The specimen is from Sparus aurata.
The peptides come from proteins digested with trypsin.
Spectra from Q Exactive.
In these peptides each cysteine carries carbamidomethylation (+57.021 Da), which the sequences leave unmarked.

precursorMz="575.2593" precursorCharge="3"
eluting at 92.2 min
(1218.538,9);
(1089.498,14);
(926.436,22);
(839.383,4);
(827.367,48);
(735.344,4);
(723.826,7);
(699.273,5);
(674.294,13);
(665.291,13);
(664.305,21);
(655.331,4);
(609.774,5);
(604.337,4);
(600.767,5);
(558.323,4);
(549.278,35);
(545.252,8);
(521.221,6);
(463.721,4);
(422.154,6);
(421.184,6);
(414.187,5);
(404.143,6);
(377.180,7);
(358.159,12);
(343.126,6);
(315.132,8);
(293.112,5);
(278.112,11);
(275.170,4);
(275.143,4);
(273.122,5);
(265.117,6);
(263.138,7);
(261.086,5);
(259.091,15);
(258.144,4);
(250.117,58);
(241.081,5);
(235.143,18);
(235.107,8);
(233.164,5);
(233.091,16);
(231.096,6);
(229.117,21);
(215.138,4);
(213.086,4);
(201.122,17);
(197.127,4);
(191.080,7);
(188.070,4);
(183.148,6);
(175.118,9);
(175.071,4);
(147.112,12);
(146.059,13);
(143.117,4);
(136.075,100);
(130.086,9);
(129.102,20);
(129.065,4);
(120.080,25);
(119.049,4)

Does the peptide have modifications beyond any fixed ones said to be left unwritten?
No, nothing to report.

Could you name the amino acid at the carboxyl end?
Lysine (K).

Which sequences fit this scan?
* NYVEEYVYDMRDK	confident, 99%

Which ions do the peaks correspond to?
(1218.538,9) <y9>;
(1089.498,14) <y8>;
(926.436,22) <y7>;
(839.383,4) <none>;
(827.367,48) <y6>;
(735.344,4) <none>;
(723.826,7) <y11^2>;
(699.273,5) <none>;
(674.294,13) <y10^2>;
(665.291,13) <y10-H2O^2>;
(664.305,21) <y5>;
(655.331,4) <none>;
(609.774,5) <y9^2>;
(604.337,4) <none>;
(600.767,5) <y9-H2O^2>;
(558.323,4) <none>;
(549.278,35) <y4>;
(545.252,8) <y8^2>;
(521.221,6) <internal YVEE>;
(463.721,4) <y7^2>;
(422.154,6) <internal EEY>;
(421.184,6) <none>;
(414.187,5) <y6^2>;
(404.143,6) <internal EEY-H2O>;
(377.180,7) <b3>;
(358.159,12) <internal VEE>;
(343.126,6) <none>;
(315.132,8) <none>;
(293.112,5) <internal EY>;
(278.112,11) <b2>;
(275.170,4) <none>;
(275.143,4) <y4^2>;
(273.122,5) <none>;
(265.117,6) <internal EY-CO>;
(263.138,7) <internal YV>;
(261.086,5) <b2-NH3>;
(259.091,15) <internal EE>;
(258.144,4) <none>;
(250.117,58) <a2>;
(241.081,5) <internal EE-H2O>;
(235.143,18) <internal YV-CO>;
(235.107,8) <none>;
(233.164,5) <none>;
(233.091,16) <none>;
(231.096,6) <internal EE-CO>;
(229.117,21) <internal VE>;
(215.138,4) <none>;
(213.086,4) <none>;
(201.122,17) <internal VE-CO>;
(197.127,4) <none>;
(191.080,7) <none>;
(188.070,4) <none>;
(183.148,6) <none>;
(175.118,9) <none>;
(175.071,4) <none>;
(147.112,12) <y1>;
(146.059,13) <none>;
(143.117,4) <none>;
(136.075,100) <imm(Y)>;
(130.086,9) <y1-NH3>;
(129.102,20) <y1-H2O>;
(129.065,4) <none>;
(120.080,25) <none>;
(119.049,4) <none>

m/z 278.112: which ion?
m/z 278.112: b2, the first 2 residues (NY), charge 1+.

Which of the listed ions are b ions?
b2 and b3.

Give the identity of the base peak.
That's imm(Y) at m/z 136.075, in other words the immonium ion of tyrosine.